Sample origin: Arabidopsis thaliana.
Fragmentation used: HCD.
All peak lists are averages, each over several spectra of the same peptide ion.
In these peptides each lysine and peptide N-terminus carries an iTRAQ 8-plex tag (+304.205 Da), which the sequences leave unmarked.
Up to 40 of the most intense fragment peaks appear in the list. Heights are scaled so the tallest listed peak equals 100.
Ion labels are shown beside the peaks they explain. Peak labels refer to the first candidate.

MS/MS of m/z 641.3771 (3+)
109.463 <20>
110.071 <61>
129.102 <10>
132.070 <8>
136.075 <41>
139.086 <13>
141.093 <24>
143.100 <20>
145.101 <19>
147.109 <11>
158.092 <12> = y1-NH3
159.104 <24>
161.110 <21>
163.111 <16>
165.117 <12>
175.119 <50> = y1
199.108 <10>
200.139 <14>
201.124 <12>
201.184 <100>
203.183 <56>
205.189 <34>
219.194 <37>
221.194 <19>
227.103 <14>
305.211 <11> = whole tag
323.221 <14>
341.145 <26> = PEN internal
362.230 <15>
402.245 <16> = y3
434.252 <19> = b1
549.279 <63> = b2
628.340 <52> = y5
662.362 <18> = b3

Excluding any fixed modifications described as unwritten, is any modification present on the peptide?
None.

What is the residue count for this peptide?
It has 11 residues.

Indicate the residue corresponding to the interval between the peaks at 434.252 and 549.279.
The separation is 115.027, consistent with aspartate (D) at residue mass 115.027.

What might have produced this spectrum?
EDLLSKPENIR
Conf.: very high, 99%
Competing matches: nothing close